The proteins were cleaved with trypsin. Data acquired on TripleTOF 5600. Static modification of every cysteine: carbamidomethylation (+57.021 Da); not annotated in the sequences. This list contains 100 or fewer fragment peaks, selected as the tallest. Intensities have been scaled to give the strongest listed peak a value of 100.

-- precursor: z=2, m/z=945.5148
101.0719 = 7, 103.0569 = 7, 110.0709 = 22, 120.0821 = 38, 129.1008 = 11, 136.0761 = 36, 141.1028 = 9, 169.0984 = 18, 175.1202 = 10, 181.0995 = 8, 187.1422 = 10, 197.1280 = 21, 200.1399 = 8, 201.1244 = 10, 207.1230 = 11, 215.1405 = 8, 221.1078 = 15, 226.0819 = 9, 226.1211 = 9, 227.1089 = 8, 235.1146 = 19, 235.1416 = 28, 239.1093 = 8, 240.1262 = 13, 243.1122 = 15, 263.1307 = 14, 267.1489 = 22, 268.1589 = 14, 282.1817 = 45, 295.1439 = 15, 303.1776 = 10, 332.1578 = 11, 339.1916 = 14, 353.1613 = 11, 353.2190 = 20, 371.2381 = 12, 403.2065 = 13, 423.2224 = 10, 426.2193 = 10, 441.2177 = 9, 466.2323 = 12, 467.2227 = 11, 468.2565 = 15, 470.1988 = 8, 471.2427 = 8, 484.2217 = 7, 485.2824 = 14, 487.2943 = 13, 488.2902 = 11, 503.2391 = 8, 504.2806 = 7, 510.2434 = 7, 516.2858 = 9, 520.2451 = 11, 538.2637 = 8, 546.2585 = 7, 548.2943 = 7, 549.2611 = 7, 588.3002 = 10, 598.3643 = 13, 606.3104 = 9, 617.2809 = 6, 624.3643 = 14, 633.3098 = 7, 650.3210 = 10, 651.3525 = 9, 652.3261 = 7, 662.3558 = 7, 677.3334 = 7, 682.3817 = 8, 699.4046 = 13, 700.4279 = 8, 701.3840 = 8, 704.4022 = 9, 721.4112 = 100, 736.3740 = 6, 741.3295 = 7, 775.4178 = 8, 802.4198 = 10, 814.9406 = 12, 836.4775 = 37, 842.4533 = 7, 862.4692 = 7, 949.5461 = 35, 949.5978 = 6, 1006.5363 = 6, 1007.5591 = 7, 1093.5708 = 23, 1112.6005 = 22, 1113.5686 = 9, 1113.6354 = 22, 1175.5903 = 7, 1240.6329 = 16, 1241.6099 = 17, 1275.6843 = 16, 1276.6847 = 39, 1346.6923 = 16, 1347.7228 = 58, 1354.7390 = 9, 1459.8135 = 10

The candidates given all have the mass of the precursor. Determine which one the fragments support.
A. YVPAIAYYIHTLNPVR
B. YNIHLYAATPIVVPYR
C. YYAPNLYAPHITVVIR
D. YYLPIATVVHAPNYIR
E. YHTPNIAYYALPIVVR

YVPAIAYYIHTLNPVR, option A. Series b and y, matched ions: 10 for A, 1 for B, 2 for C, 2 for D and 1 for E.

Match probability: 99%
What each peak is: {"110.0709": "immonium H", "136.0761": "immonium Y", "175.1202": "y1", "235.1416": "a2", "282.1817": "int PAI", "353.2190": "int PAIA", "371.2381": "y3", "468.2565": "y4-NH3", "485.2824": "y4", "548.2943": "y9-NH3++", "598.3643": "y5", "682.3817": "y6-NH3", "699.4046": "y6", "721.4112": "y12-H2O++", "836.4775": "y7", "949.5461": "y8", "1112.6005": "y9", "1275.6843": "y10", "1459.8135": "y12"}